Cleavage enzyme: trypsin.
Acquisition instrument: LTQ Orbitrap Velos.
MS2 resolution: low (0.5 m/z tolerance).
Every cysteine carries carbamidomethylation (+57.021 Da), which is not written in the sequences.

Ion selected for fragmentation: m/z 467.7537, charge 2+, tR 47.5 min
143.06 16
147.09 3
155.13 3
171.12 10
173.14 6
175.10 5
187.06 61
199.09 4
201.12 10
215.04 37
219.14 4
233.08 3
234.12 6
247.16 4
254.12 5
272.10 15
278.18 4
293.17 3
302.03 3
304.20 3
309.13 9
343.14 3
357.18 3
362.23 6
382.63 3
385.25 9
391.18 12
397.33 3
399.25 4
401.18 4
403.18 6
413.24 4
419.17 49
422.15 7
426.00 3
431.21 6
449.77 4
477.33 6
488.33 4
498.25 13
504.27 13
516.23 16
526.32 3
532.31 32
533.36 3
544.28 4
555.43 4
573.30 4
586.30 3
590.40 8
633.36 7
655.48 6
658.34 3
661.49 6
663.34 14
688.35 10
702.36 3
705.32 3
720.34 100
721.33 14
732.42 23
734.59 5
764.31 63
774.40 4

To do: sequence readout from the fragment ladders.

Neutral precursor mass: 933.493 Da, from m/z 467.7537 at charge 2+.

Here is the y series, read from the C-terminus and starting from water plus a proton (19.018):
y1 147.09: +128.07 = K/Q
y2 234.12: +87.03 = S
y3 362.23: +128.11 = K/Q
y4 419.17: +56.94 = G
y5 532.31: +113.14 = L/I
y6 663.34: +131.03 = M
y7 764.31: +100.97 = T
Between the last y ion and the whole peptide (MH+): 170.19 = a gap that fits A + V, or G + L/I (order open)

b ions read from the N-terminal end; the starting point is a proton (1.007):
b2 171.12: +170.11 = a gap that fits A + V, or G + L/I (order open)
b3 272.10: +100.98 = T
b4 403.18: +131.08 = M
b5 516.23: +113.05 = L/I
b6 573.30: +57.07 = G
Delta (MH+ - H2O - last b): 343.19 = a stretch of undetermined residues

What the steps support is [170.11]TMLG(K/Q)S(K/Q); they leave the rest open. Read L as L or I.

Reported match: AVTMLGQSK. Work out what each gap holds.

170.11 = AV (calculated 170.106)
Total: 933.495 Da calculated, 933.493 Da from the precursor.

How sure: 90%
Interpreted peaks: a2+ 143.06, y1+ 147.09, b2+ 171.12, y4-H2O++ 201.12, y2+ 234.12, b3-H2O+ 254.12, b3+ 272.10, y3+ 362.23, b4-H2O+ 385.25, y4-H2O+ 401.18, b4+ 403.18, y4+ 419.17, b5-H2O+ 498.25, b5+ 516.23, y5+ 532.31, y5+ 13C 533.36, b6+ 573.30, y6+ 663.34, y7+ 764.31